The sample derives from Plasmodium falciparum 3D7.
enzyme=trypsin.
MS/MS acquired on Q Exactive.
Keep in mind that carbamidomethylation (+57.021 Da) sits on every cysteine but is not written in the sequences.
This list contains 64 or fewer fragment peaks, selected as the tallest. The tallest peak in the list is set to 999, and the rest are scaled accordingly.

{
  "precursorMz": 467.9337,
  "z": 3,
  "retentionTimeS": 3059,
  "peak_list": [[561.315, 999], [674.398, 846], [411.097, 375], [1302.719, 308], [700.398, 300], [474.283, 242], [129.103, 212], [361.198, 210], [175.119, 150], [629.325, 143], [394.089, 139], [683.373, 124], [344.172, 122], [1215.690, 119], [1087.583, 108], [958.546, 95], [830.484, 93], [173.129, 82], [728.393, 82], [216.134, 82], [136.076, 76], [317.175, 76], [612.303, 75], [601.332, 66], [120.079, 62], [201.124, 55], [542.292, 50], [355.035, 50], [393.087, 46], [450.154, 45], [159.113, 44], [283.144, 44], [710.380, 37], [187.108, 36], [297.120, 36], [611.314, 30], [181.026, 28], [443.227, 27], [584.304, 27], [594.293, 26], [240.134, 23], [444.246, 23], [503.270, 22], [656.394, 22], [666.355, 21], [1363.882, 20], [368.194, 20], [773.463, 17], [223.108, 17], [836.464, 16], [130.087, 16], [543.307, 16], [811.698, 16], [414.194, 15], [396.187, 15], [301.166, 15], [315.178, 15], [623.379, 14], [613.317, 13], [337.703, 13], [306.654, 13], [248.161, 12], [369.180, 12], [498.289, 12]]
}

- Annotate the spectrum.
  y1 = 175.119; y2 = 361.198; y3 = 474.283; y4 = 561.315; y5 = 674.398; y5++ = 337.703; y6 = 773.463; y7 = 830.484; y8 = 958.546; y9 = 1087.583; y10 = 1215.690; y11 = 1302.719; b2 = 187.108; b4 = 444.246; b6 = 629.325; b7 = 728.393; y2-NH3 = 344.172; y4-H2O = 543.307; y5-H2O = 656.394; b6-H2O = 611.314; b6-NH3 = 612.303; b6-NH3++ = 306.654; b7-H2O = 710.380; a2 = 159.113; a6 = 601.332; a7 = 700.398; LS-CO internal = 173.129; LS internal = 201.124; SK internal = 216.134; KEQG internal = 443.227

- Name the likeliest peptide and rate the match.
  VSKEQGVLSLWR, 0.99

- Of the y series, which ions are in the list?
  y1, y2, y3, y4, y5, y6, y7, y8, y9, y10 and y11.